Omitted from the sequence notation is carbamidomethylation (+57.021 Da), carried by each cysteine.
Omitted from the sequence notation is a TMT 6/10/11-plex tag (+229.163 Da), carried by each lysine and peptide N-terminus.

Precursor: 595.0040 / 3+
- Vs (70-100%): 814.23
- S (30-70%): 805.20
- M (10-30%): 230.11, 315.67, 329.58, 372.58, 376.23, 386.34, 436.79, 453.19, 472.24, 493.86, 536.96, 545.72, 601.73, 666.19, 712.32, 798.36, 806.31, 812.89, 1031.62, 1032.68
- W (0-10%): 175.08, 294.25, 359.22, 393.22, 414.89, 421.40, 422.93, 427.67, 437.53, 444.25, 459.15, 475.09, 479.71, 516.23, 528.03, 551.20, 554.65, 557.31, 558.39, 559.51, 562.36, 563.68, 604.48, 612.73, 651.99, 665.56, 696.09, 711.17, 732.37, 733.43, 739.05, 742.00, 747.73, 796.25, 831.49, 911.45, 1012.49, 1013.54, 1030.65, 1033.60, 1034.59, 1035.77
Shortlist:
1. KALTISEEYDR, probability 99%
Modified residues: only the fixed ones
Theoretical neutral mass: 1781.9929 Da
Share of listed intensity explained: 32%
Bond coverage: 9 of 10
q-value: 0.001
Precursor neutral mass: 1781.990 Da
Marked peaks:
* 175.08 = y1+
* 294.25 = b1++
* 386.34 = b3++
* 436.79 = b4++
* 453.19 = y3+
* 528.03 = b6-H2O++
* 536.96 = b6++
* 559.51 = a1+
* 601.73 = b7++
* 666.19 = b8++
* 711.17 = y5+
* 747.73 = b9++
* 798.36 = y6+
* 805.20 = b10++
* 911.45 = y7+
* 1012.49 = y8+

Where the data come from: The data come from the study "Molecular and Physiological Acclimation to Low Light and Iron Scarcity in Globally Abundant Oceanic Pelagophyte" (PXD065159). Species: Pelagomonas calceolata. Conditions of this sample: strain: CCMP1756; material: cells; medium: Aquil synthetic seawater; mixed conditions: iron replete, deplete and resupply at high and low light, day and night, plus pooled reference; fraction: 10. Digestion protease: trypsin. How were the spectra acquired? On LTQ Orbitrap Velos, using CID. Fragments were measured at unit resolution, so match them within 0.5 m/z.